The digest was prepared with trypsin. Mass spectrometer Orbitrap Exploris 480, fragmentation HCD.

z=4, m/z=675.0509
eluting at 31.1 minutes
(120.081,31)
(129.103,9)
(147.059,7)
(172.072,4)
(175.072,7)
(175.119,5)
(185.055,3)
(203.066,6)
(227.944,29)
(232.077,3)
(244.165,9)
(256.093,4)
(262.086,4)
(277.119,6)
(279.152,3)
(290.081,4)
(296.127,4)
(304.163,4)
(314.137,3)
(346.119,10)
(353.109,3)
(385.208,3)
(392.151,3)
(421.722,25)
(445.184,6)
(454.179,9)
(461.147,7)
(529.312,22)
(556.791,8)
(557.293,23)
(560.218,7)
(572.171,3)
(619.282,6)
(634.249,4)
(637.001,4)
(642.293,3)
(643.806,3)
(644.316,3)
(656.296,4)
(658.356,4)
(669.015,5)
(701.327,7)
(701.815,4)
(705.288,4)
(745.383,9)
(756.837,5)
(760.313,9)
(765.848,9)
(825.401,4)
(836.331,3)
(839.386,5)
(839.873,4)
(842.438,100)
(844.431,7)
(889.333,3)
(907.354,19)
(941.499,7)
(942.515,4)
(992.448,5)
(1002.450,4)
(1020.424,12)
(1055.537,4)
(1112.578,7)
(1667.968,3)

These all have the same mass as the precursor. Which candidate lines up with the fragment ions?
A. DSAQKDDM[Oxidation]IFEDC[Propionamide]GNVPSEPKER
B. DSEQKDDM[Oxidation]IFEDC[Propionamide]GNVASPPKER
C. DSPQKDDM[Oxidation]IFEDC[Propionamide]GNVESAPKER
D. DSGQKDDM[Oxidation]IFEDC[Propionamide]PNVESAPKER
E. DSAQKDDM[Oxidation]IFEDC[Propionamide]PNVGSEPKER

Answer: A (DSAQKDDM[Oxidation]IFEDC[Propionamide]GNVPSEPKER). How many b and y ions match? 20 for A, 4 for B, 4 for C, 4 for D and 16 for E.

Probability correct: 0.90
Peak identities:
120.081 imm. F
172.072 int GN
175.072 a2
175.119 y1
185.055 b2-H2O
203.066 b2
232.077 int C[Propionamide]G
256.093 b3-H2O
262.086 int DC[Propionamide]-CO
277.119 int FE
290.081 int DC[Propionamide]
304.163 y2
314.137 b6-H2O++
346.119 int C[Propionamide]GN
421.722 y7++
445.184 int C[Propionamide]GNV
454.179 b8++
461.147 int DC[Propionamide]GN
529.312 y4
556.791 y10++
643.806 y11++
658.356 y5
701.327 y12++
745.383 y6
756.837 y13-H2O++
760.313 b7
765.848 y13++
825.401 y7-NH3
839.386 y14++
842.438 y7
889.333 b8-H2O
907.354 b8
941.499 y8
1020.424 b9
1055.537 y9
1112.578 y10